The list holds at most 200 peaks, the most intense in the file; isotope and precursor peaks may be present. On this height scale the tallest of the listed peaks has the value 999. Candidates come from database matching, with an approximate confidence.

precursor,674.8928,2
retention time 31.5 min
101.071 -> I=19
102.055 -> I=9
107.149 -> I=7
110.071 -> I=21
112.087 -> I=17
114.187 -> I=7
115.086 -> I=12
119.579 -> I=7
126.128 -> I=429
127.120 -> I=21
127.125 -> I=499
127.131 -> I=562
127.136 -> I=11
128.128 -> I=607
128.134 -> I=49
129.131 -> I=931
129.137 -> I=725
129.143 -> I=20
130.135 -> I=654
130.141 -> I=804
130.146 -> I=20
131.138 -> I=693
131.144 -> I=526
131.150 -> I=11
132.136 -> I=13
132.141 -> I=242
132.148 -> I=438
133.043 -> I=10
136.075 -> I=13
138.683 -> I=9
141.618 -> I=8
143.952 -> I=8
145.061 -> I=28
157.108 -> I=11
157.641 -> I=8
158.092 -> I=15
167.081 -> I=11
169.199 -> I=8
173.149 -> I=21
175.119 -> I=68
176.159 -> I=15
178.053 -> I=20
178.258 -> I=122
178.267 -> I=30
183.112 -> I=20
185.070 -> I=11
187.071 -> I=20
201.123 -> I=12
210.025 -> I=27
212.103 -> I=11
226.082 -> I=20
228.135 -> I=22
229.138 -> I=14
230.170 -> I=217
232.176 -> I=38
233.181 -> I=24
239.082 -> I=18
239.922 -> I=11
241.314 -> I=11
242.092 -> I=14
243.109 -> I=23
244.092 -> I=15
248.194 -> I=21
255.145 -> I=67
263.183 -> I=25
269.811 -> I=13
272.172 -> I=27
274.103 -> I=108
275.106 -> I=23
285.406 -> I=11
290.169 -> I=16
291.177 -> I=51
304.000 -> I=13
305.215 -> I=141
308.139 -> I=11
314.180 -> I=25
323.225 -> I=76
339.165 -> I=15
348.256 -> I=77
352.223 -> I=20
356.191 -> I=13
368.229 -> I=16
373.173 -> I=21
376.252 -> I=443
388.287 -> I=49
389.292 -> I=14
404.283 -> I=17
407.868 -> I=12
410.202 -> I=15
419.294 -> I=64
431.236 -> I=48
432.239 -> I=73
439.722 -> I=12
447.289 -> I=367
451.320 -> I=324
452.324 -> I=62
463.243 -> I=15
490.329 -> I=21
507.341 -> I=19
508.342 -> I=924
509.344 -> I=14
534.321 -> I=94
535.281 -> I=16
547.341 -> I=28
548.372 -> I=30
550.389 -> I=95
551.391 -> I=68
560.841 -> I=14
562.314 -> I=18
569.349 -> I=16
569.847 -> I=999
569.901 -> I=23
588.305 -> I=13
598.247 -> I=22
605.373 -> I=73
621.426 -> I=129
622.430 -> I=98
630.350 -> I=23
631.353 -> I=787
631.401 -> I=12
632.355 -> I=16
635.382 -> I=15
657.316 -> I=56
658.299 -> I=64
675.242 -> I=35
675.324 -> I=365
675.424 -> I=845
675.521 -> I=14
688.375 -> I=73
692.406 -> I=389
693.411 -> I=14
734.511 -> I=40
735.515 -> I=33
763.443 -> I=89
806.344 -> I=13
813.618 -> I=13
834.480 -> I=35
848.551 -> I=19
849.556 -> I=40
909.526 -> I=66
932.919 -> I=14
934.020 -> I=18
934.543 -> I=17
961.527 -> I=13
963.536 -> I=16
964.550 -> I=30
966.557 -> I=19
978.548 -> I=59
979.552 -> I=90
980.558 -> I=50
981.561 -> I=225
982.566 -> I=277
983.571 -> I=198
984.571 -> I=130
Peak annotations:
451.320,y1 +K(+304.21)
550.389,y2 +V
621.426,y3 +A
734.511,y4 +L
848.551,y5 +N
145.061,b2 +SG
274.103,b3 +E
373.173,b4 +V
598.247,b6-NH3
101.071,imm(Q)
102.055,imm(E)
305.215,intact tag
126.128,reporter
127.120,reporter
127.125,reporter
127.131,reporter
127.136,reporter
128.128,reporter
128.134,reporter
129.131,reporter
129.137,reporter
129.143,reporter
130.135,reporter
130.141,reporter
130.146,reporter
131.138,reporter
131.144,reporter
131.150,reporter
132.136,reporter
132.141,reporter
132.148,reporter
275.106,b3 M+1
452.324,y1 M+1
551.391,y2 M+1
622.430,y3 M+1
735.515,y4 M+1
Proposed peptides:
1. SGEVQNLAVK(+304.21) (0.90)
Elemental formula: C52[13C]7H102N14[15N]2O19
Precursor mass error: +2.1 ppm
Matched intensity: 49%
Observed mass: 1347.771 Da
Residues the ladder does not order: S1-G2

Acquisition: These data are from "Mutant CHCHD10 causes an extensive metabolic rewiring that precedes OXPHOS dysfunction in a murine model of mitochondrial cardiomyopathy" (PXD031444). The sample analysed here came from Mus musculus. The sample: material: heart. The protease used was trypsin. Instrument: Orbitrap Fusion Lumos, HCD.